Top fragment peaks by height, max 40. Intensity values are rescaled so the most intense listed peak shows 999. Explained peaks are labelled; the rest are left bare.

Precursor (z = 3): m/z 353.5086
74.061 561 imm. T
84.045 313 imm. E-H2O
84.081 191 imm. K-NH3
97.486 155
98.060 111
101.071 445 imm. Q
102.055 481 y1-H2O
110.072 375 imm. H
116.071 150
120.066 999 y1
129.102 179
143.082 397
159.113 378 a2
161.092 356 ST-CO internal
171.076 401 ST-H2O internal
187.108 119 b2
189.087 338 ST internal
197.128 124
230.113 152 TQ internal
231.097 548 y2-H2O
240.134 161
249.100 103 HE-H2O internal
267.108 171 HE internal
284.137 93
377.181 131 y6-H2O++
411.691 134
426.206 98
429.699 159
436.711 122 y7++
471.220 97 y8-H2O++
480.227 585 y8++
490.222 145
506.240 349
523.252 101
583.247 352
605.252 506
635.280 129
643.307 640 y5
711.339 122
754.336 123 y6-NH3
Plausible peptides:
* VSTQHEKET | 99%
Molecular formula: C43H71N13O18; Precursor mass error: -0.0 ppm; Intensity explained: 69%; Bond coverage: 4 of 8; Measured neutral mass: 1057.504 Da

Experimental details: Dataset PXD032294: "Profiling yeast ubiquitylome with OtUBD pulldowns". This one is from Saccharomyces cerevisiae. Sample conditions: material: whole cell lysate, affinity pulldown eluate; medium: YPD; time: mid-exponential phase. The enzyme used for digestion was trypsin. The experiment used Q Exactive as its mass spectrometer.